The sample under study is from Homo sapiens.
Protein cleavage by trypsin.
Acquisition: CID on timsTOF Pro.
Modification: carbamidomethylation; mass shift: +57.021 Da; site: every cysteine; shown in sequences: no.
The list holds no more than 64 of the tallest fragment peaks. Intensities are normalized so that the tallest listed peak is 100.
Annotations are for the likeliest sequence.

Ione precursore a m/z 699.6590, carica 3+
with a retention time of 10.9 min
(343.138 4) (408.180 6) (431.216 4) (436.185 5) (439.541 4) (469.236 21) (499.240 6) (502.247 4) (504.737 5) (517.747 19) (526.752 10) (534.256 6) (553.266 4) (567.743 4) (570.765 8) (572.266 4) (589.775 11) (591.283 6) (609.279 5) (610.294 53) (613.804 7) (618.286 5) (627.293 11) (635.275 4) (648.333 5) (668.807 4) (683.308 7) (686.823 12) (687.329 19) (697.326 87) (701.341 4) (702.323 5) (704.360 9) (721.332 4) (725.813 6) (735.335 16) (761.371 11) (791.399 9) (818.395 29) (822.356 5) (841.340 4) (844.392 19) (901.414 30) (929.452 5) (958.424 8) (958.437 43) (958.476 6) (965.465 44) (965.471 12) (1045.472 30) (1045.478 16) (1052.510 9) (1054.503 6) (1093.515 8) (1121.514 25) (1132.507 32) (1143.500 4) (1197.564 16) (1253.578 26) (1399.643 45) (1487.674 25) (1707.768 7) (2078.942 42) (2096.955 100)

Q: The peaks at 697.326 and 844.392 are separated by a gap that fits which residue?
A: Gap of 147.066 observed, consistent with residue mass 147.068 for phenylalanine (F).

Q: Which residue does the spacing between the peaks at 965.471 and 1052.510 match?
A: The spacing of 87.039 matches serine (S), whose residue mass is 87.032.

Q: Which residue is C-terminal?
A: R (arginine).

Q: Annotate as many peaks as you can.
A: 553.266: y5, 610.294: y6 +G, 697.326: y7 +S, 844.392: y8 +F, 901.414: y9 +G, 958.437: y10 +G, 1045.472: y11 +S, 1132.507: y12 +S, 668.807: y14^2+ +GF, 725.813: y16^2+ +GG, 1707.768: y19 +GSL, 534.256: b6, 704.360: b8 +LG, 761.371: b9 +G, 818.395: b10 +G, 965.471: b11 +F, 1052.510: b12 +S, 526.752: b12^2+, 1253.578: b15 +SGG, 627.293: b15^2+, 1487.674: b17 +FS, 687.329: b8-NH3, 517.747: b12-H2O^2+, 1121.514: b13-H2O, 589.775: b14-H2O^2+, 618.286: b15-H2O^2+, 735.335: b17-H2O^2+, 2096.955: precursor

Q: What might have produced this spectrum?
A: {"SSSKGSLGGGFSSGGFSGGSFSR": "99%"}

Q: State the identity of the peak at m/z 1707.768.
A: The ion y19 accounts for m/z 1707.768: the last 19 residues (GSLGGGFSSGGFSGGSFSR), charge 1+.

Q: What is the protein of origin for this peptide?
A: Keratin, type I cytoskeletal 10 (KRT10, P13645), residues 37 to 59.

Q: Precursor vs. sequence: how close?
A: The error is -0.4 ppm, given a calculated m/z of 699.6592.

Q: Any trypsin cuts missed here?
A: It contains 1, located after K4.